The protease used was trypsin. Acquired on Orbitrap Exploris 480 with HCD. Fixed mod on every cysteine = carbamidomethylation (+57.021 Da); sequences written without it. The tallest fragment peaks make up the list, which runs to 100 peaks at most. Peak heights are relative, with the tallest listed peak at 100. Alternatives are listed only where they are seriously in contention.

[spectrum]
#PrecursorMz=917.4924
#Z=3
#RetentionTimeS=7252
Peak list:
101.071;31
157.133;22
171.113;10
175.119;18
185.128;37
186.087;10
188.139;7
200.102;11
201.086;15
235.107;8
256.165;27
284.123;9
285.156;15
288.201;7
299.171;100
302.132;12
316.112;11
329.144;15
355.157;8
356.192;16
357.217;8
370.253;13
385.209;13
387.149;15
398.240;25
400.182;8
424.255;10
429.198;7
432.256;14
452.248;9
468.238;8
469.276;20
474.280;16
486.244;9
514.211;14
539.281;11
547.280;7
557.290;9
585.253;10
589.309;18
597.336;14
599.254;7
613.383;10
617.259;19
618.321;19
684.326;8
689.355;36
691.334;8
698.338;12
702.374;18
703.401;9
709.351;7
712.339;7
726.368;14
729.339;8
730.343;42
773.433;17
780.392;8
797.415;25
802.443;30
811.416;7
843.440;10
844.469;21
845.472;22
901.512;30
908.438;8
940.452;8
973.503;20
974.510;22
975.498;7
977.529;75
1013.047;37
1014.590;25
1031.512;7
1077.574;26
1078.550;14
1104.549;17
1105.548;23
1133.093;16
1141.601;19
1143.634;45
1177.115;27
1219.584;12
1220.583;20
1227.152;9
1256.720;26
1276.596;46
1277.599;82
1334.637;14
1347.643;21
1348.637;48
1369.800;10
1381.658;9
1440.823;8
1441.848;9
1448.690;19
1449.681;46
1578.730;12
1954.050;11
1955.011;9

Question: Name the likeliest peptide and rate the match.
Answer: IGQVAQEAPATEDALIEIVLAADKER
How sure: near certain

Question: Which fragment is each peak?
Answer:
299.171 b3
977.529 y18 2+
1143.634 y10
1013.047 y19 2+
689.355 y6
101.071 imm(Q)
802.443 y7
901.512 y8
1177.115 y22 2+
1256.720 y11
1077.574 y20 2+
797.415 b8
1014.590 y9
398.240 b4
469.276 b5
1141.601 y21 2+
618.321 y5
175.119 y1
356.192 internal-GQVA
1133.093 y21-NH3 2+
329.144 internal-AQE
285.156 internal-GQV
597.336 b6
432.256 y3
514.211 internal-PATED
302.132 internal-ATE
316.112 internal-EDA
1954.050 y18
1369.800 y12
171.113 b2
585.253 internal-PATEDA
284.123 internal-ATE-H2O
1381.658 b14
452.248 b5-NH3
400.182 internal-AQEA
780.392 b8-NH3
547.280 y4
429.198 internal-EDAL
709.351 b7-NH3
Probably mixed in: ALAETAGDMEAAIDWLR/2 at m/z 916.95, with b2 185.128, b3 256.165, y2 288.201, b4 385.209, y3 474.280, b6 557.290, y4 589.309, b8 729.339, y6 773.433, y7 844.469, y8 973.503, y9 1104.549, y10 1219.584, y11 1276.596, y12 1347.643, y13 1448.690